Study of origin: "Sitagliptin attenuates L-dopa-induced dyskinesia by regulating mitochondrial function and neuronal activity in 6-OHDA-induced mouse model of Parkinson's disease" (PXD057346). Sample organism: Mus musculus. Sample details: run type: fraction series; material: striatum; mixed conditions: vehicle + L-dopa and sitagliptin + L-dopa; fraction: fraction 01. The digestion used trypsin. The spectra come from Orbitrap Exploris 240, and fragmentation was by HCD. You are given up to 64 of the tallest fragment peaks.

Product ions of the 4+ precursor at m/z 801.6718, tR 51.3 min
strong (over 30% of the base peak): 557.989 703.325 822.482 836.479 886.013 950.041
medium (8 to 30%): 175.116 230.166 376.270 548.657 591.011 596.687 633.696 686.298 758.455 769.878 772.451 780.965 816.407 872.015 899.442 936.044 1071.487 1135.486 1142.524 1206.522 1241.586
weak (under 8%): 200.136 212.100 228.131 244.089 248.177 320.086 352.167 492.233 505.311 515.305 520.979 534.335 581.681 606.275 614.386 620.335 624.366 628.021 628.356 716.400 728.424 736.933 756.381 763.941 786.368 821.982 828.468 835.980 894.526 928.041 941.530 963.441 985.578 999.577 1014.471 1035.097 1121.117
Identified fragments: y1 at 175.116, y4 at 492.233, y5 at 606.275, y6 at 703.325, y6^2 at 352.167, y7 at 816.407, y8 at 963.441, y10 at 1135.486, y11 at 1206.522, b6^2 at 614.386, b9^2 at 736.933, b10^2 at 772.451, b10^3 at 515.305, b11^2 at 836.479, b11^3 at 557.989, b12^2 at 886.013, b12^3 at 591.011, b13^2 at 950.041, b13^3 at 633.696, b14^2 at 999.577, b15^2 at 1035.097, b17^2 at 1121.117, y6-NH3 at 686.298, y8-CH4SO at 899.442, y9-CH4SO at 1014.471, y10-CH4SO at 1071.487, y11-CH4SO at 1142.524, y12-CH4SO at 1241.586, b9-NH3^2 at 728.424, b10-NH3^2 at 763.941, b13-NH3^2 at 941.530, int QV-CO at 200.136, int PN at 212.100, int QV at 228.131, int AGD at 244.089, int GDM(ox) at 320.086, whole tag at 230.166
Assignment: (tmt)-IK(tmt)EIRESTGAQVQVAGDM(ox)LPNSTER (confidence 0.99)
Calculated mass: 3202.7022 Da | Precursor error: -13.7 ppm | Intensity explained: 73% | Measured neutral mass: 3202.658 Da | Stretches of unproven order: I1-E6, S7-G9, G16-D17, S22-E24